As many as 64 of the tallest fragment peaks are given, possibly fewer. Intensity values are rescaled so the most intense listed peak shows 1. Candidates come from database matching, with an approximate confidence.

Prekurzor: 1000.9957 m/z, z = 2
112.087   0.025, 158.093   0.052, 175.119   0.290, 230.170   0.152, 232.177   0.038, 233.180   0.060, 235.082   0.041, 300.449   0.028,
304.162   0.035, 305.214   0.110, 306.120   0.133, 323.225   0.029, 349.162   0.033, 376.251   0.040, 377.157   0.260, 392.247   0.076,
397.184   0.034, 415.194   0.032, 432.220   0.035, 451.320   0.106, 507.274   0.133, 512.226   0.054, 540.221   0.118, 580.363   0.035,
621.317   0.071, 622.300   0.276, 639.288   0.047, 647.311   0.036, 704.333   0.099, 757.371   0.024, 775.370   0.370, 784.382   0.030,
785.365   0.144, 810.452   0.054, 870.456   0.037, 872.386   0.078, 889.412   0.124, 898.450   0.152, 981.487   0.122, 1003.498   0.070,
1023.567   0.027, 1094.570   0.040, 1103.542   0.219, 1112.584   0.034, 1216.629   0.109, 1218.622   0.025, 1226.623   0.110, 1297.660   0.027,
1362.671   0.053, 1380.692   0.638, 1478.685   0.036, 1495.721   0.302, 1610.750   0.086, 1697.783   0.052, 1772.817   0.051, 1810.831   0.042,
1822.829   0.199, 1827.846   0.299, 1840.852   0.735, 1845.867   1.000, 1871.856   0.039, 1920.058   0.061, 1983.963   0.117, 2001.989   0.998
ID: (tmtpro)-SN(deam)DYLTLNAGSQQER
Est. probability: 0.98
Mods: a TMTpro tag on the N-terminus and deamidation on N2
Chemical formula: C77[13C]7H134N22[15N]2O32
Theoretical neutral mass: 1999.9772 Da
Precursor error: -0.2 ppm
Share of listed intensity explained: 32%
Cleavages seen: 12 of 14
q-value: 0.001
Species: Homo sapiens
Order taken from the database: T6-L7, S11-Q12
Assigned peaks:
112.09  immonium R-17
158.09  y1-17
175.12  y1
304.16  y2
305.21  tag ion
392.25  b1
415.19  y3-17
432.22  y3
507.27  b2
622.30  b3
647.31  y5
704.33  y6
757.37  a4
775.37  y7
785.37  b4
870.46  a5
872.39  y8-17
889.41  y8
898.45  b5
981.49  b6-18
1094.57  b7-18
1103.54  y10
1112.58  b7
1216.63  y11
1226.62  b8
1297.66  b9
1362.67  y12-17

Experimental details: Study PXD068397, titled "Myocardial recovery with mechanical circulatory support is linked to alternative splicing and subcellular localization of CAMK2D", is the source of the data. Taxonomy: Homo sapiens. Protein digestion was performed with trypsin. The measurements were made on Q Exactive HF-X. Charge deconvolution was applied to those fragments whose charge was readable.